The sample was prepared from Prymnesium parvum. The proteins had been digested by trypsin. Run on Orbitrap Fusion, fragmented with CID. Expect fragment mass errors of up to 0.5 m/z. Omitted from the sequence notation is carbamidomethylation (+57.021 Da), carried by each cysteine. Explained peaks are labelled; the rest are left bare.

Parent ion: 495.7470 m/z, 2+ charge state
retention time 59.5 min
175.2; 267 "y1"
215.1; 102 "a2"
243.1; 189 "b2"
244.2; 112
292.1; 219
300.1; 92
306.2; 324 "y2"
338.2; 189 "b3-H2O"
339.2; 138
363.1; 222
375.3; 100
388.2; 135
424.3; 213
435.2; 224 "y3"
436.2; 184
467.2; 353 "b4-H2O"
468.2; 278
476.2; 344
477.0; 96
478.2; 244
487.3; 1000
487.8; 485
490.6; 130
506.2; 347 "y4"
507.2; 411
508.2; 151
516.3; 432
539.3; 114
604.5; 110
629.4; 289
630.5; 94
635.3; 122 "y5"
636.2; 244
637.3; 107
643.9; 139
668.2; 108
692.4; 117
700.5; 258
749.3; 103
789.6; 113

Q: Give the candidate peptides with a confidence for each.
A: ELLEAEMR (firm, 99%)

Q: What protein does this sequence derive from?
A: Calmodulin (AB1Y20_003892, A0AB34J7Z0), residues 263 to 270.

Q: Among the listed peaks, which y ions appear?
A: y1, y2, y3, y4 and y5.

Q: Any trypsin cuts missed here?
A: None were missed.

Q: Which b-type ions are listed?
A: b2.